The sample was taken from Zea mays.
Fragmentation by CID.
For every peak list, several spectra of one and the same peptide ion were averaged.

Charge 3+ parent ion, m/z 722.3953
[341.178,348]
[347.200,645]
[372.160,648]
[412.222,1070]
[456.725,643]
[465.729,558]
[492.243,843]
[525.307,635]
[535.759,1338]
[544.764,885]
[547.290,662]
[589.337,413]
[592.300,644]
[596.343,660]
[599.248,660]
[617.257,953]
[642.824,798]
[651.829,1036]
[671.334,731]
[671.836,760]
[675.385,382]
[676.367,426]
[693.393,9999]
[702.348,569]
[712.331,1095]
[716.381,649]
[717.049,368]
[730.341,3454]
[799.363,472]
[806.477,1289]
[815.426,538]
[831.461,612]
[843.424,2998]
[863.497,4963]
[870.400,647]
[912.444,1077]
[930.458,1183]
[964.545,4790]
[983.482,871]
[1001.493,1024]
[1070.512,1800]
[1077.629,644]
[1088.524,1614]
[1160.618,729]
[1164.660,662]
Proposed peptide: AYHGSTLISASLTGLPALHQK
Probability correct: 99%
Modifications: none | Elemental formula: C97H157N27O29 | Theoretical neutral mass: 2164.1641 Da | Stretches of unproven order: A1-H3, G4-T6, H19-K21
Annotated peaks: 347.20 is y6++; 372.16 is b3; 412.22 is y3; 456.73 is b9-H2O++; 465.73 is b9++; 492.24 is b10-H2O++; 525.31 is y4; 535.76 is b11-H2O++; 544.76 is b11++; 547.29 is internal PALHQ; 592.30 is b12-H2O++; 596.34 is y5; 599.25 is b6-H2O; 617.26 is b6; 642.82 is b13-H2O++; 651.83 is b13++; 671.33 is b14-H2O++; 671.84 is b14-H2O++ isotope; 676.37 is y6-NH3; 693.39 is y6; 702.35 is a7; 712.33 is b7-H2O; 716.38 is precursor-H2O+++; 730.34 is b7; 806.48 is y7; 815.43 is a8; 843.42 is b8; 863.50 is y8; 912.44 is b9-H2O; 930.46 is b9; 964.55 is y9; 983.48 is b10-H2O; 1001.49 is b10; 1070.51 is b11-H2O; 1077.63 is y10; 1088.52 is b11; 1164.66 is y11